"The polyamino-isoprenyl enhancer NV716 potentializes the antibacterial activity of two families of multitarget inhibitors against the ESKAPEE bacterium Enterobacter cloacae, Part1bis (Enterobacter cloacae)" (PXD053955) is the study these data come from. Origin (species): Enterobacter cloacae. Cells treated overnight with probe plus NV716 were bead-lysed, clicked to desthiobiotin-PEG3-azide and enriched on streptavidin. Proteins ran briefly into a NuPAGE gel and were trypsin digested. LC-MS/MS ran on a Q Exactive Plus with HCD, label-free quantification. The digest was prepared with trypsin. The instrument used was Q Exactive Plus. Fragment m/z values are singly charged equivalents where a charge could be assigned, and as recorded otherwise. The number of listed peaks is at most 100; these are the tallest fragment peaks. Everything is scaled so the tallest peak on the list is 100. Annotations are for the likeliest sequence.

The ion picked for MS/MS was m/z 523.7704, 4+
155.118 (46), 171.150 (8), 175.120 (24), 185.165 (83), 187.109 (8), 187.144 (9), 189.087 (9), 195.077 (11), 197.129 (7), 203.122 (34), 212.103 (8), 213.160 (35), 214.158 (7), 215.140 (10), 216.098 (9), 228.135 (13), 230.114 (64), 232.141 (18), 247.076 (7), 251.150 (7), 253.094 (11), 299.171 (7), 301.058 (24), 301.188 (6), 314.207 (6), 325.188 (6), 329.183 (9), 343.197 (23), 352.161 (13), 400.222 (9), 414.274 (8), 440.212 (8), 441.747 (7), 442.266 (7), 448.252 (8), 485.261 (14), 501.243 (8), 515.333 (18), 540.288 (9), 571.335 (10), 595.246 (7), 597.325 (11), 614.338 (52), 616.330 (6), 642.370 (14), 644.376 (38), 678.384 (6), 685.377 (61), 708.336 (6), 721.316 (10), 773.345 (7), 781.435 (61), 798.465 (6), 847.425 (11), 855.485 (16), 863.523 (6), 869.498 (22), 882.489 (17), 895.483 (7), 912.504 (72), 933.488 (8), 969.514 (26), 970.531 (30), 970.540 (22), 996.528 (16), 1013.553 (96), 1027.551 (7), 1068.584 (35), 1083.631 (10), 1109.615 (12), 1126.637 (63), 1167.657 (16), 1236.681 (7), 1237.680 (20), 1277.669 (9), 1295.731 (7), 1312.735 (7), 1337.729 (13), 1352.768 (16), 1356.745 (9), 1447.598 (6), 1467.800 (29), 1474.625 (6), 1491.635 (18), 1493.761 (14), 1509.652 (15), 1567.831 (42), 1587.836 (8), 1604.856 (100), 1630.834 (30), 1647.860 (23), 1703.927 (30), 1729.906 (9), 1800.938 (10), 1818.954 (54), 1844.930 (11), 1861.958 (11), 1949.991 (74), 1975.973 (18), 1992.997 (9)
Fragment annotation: nothing assigned
Putative peptide: no confident match